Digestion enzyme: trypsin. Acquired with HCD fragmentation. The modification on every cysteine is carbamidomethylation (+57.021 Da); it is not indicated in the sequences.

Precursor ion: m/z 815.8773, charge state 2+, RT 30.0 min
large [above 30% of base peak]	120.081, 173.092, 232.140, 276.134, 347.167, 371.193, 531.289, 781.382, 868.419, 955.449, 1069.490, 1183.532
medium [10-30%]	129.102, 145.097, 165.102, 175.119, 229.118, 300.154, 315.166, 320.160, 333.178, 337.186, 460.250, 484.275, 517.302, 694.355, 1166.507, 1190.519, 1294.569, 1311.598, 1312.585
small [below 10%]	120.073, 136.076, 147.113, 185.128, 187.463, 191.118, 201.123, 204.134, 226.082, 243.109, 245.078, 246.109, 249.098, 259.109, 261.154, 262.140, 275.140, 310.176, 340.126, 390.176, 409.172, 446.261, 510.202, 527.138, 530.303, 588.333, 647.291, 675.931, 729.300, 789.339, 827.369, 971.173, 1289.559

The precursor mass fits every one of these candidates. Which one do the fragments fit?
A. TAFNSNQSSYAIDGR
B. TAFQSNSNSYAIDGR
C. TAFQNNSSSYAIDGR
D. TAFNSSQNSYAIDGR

C; TAFQNNSSSYAIDGR.

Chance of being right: 99%
Peak assignments: F immonium (120.081) | y2 (232.140) | y11 (1183.532) | y9 (955.449) | y5 (531.289) | y3 (347.167) | int FQ (276.134) | y8 (868.419) | y10 (1069.490) | b2 (173.092) | y7 (781.382) | y6 (694.355) | int AID (300.154) | a2 (145.097) | y4 (460.250) | y12 (1311.598) | y11-17 (1166.507) | int ID (229.118) | y12-17 (1294.569) | y1 (175.119) | b3 (320.160) | y12-18^2+ (647.291) | Y immonium (136.076) | int FQN (390.176) | int AI (185.128) | int QN (243.109) | int ID-28 (201.123) | int SSYA (409.172)